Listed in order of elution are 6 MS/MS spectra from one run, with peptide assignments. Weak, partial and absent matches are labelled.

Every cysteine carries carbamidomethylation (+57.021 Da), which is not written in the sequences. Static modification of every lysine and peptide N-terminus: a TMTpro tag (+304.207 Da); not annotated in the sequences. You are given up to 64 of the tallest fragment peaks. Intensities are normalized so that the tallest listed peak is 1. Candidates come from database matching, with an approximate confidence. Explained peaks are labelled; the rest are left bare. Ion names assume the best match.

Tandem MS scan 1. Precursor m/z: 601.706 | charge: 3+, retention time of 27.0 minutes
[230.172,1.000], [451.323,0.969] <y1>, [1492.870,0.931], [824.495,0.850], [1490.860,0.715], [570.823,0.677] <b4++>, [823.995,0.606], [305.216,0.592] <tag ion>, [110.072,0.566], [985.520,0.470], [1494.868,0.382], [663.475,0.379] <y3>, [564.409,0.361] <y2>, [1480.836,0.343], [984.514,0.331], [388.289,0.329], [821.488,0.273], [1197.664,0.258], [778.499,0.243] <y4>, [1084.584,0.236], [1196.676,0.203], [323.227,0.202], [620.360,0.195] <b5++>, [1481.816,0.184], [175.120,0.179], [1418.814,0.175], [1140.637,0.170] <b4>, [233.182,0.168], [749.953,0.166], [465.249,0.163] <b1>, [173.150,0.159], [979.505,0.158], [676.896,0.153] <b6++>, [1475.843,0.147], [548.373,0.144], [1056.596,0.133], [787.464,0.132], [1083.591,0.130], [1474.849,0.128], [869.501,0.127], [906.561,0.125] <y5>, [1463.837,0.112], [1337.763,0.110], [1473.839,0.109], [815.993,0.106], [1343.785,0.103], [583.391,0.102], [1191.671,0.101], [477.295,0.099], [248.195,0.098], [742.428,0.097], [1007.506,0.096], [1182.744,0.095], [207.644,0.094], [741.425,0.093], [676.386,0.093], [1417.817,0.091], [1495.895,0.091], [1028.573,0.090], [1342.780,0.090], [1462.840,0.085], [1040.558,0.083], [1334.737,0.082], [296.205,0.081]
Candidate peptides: {"CKQDVLK": "95%"}
Mods: only the fixed ones
Monoisotopic mass: 1802.0906 Da
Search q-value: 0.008

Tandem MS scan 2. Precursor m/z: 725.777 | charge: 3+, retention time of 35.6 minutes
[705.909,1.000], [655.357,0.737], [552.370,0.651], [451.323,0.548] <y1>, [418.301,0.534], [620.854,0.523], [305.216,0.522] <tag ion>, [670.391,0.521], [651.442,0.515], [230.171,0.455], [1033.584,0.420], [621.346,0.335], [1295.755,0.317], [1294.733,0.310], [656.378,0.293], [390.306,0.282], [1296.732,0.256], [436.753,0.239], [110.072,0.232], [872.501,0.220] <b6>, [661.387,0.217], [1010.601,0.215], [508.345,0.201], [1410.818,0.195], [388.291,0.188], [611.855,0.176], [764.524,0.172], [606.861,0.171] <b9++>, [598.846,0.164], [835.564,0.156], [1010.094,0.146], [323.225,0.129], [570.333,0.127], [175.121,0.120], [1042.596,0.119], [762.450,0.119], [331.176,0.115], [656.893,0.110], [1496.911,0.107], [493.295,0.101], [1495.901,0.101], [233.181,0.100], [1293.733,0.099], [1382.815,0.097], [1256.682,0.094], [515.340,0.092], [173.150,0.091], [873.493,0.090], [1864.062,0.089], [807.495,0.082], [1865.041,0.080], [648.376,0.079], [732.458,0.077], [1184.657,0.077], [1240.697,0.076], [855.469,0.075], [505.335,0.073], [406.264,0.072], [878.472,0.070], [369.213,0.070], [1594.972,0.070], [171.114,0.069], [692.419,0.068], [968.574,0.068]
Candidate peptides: {"GPAVWGLRAQIDRK": "35%", "TVVCTPEKVTK via the M+1 peak": "15%"}
The evidence is split between these peptides.

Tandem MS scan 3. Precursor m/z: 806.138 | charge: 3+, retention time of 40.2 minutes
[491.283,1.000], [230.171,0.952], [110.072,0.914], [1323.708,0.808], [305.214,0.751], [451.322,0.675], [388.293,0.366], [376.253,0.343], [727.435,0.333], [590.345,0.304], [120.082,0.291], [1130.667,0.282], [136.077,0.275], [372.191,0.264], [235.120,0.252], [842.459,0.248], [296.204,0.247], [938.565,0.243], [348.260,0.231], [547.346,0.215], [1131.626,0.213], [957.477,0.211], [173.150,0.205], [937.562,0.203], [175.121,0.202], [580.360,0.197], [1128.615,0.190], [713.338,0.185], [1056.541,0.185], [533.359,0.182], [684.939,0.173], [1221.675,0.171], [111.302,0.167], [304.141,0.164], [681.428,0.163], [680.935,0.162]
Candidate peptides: none found

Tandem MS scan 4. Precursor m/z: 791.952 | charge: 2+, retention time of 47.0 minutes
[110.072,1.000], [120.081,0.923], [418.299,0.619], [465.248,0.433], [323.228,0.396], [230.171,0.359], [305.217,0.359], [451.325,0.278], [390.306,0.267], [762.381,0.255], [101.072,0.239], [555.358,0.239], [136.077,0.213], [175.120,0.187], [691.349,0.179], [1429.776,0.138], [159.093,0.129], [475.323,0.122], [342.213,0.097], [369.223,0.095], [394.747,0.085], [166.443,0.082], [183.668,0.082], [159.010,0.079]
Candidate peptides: unidentified

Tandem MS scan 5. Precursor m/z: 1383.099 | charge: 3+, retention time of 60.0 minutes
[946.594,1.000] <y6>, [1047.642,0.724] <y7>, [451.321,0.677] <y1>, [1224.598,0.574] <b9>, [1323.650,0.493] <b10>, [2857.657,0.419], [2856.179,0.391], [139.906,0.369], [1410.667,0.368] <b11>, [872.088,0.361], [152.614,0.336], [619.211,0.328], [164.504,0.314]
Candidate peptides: {"ASFANEDGQVSPGSLLLAGAIAGMPAASLVTPADVIK": "60%"}

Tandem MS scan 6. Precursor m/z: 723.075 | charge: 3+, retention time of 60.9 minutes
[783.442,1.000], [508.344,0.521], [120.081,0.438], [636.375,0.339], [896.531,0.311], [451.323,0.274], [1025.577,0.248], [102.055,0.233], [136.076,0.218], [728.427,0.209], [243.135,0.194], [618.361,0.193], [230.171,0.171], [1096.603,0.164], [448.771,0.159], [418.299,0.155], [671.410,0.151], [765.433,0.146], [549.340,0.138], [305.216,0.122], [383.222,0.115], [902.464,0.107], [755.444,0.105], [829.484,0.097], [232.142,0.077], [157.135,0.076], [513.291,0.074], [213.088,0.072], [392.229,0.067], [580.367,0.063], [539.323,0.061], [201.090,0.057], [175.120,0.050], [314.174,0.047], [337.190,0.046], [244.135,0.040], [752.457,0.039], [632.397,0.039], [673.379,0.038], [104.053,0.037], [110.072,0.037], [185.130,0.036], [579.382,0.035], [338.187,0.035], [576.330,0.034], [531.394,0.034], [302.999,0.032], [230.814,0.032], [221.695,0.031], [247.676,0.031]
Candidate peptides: no confident match

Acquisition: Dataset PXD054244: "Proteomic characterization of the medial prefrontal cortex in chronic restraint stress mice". This sample is of Mus musculus origin. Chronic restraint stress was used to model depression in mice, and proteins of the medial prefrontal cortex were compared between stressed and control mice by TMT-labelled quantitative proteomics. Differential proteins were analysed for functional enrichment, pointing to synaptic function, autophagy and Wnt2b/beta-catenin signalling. Sample conditions: material: medial prefrontal cortex. The peptides result from digestion with trypsin. Source instrument: Orbitrap Fusion Lumos.